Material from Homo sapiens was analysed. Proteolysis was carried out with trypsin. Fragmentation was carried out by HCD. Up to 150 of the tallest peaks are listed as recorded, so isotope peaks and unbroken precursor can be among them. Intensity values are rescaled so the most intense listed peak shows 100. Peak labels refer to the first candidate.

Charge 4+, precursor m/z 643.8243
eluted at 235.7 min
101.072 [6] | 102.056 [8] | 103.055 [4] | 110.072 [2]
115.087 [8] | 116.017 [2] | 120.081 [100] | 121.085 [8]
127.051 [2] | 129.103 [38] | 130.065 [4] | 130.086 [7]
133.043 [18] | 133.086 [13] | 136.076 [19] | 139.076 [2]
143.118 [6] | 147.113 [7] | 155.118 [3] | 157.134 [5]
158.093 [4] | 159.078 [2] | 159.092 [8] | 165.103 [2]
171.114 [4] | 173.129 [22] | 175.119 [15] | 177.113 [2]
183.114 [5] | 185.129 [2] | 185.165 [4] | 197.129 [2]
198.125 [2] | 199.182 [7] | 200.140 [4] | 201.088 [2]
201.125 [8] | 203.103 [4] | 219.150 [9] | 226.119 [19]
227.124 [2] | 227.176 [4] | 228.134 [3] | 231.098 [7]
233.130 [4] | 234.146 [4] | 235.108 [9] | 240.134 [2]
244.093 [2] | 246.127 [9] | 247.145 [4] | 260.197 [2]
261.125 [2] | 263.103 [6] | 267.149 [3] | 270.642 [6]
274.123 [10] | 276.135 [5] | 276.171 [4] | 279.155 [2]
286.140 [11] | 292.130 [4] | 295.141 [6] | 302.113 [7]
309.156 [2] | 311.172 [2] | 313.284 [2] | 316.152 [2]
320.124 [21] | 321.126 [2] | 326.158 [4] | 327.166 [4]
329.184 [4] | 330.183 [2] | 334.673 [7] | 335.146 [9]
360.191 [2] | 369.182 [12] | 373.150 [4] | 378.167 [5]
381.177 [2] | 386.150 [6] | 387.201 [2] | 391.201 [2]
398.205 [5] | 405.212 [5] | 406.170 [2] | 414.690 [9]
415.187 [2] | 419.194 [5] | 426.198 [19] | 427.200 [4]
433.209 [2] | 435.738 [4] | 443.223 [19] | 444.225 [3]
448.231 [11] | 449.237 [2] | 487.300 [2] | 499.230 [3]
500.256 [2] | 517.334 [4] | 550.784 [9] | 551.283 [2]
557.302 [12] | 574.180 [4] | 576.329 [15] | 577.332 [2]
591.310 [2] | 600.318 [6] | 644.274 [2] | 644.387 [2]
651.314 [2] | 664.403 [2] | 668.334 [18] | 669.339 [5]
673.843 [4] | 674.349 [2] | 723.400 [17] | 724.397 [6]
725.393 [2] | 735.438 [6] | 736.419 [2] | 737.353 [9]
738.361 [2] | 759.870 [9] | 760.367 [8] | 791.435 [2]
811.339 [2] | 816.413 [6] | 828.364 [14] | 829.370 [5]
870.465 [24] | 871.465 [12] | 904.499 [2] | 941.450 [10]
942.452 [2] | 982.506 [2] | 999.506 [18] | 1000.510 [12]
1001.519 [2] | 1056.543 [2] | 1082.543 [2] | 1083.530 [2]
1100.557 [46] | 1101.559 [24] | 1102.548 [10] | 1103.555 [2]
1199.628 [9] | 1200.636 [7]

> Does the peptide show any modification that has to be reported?
Yes. On the peptide: carbamidomethylation on C7 and carbamidomethylation on C20.

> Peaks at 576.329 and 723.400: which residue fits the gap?
Observed difference: 147.071. Matching residue: phenylalanine (F). Residue mass: 147.068.

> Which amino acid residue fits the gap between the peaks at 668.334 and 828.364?
Delta = 160.030; match: cysteine (C) with carbamidomethylation (residue mass 160.031).

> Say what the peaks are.
y1 175.119 | y2 335.146 | y3 448.231 | y4 576.329 | y5 723.400 | y6 870.465 | y6^2 435.738 | y7 999.506 | y7^2 500.256 | y8 1100.557 | y8^2 550.784 | y9 1199.628 | y9^2 600.318 | y10^2 673.843 | y12^2 759.870 | y13^2 816.413 | b2 200.140 | b3 329.184 | b4 443.223 | b5^2 270.642 | b6 668.334 | b6^2 334.673 | b7 828.364 | b7^2 414.690 | b8 941.450 | y1-NH3 158.093 | y8-H2O 1082.543 | y8-NH3 1083.530 | y9-H2O^2 591.310 | y17-H2O^2 1056.543 | b2-NH3 183.114 | b3-H2O 311.172 | b4-NH3 426.198 | b6-NH3 651.314 | b6-NH3^2 326.158 | b7-NH3 811.339 | b7-NH3^2 406.170 | int. LG-CO 143.118 | int. LG 171.114 | int. VT-CO 173.129 | int. PQ-CO 198.125 | int. LL-CO 199.182 | int. AE 201.088 | int. VT 201.125 | int. TE-CO 203.103 | int. FV-CO 219.150 | int. PQ 226.119 | int. LL 227.176 | int. TE 231.098 | int. DF-CO 235.108 | int. EN 244.093 | int. C(cam)L-CO 246.127 | int. FV 247.145 | int. DF 263.103 | int. C(cam)L 274.123 | int. FK 276.171 | int. LGD 286.140 | int. GDF 320.124 | int. TEF 378.167 | int. PQC(cam) 386.150 | int. GDFV 419.194 | int. LGDF 433.209 | int. C(cam)LLG 444.225 | int. PQC(cam)L 499.230 | int. PQC(cam)LLG 669.339 | imm Q 101.072 | imm E 102.056 | imm F 120.081 | imm C(cam) 133.043 | imm F 13C 121.085 | int. PQ 13C 227.124 | int. GDF 13C 321.126 | b7^2 13C 415.187 | b4-NH3 13C 427.200 | y3 13C 449.237 | y8^2 13C 551.283 | y4 13C 577.332 | y10^2 13C 674.349 | y5 13C 724.397 | y12^2 13C 760.367 | b7 13C 829.370 | y6 13C 871.465 | b8 13C 942.452 | y7 13C 1000.510 | y7 13C2 1001.519 | y8 13C 1101.559 | y9 13C 1200.636

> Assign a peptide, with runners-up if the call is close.
1) KAENPQC(cam)LLGDFVTEFFKIC(cam)R (prob. 0.99)

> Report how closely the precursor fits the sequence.
Since the calculated m/z is 643.8226, the error works out to +2.6 ppm.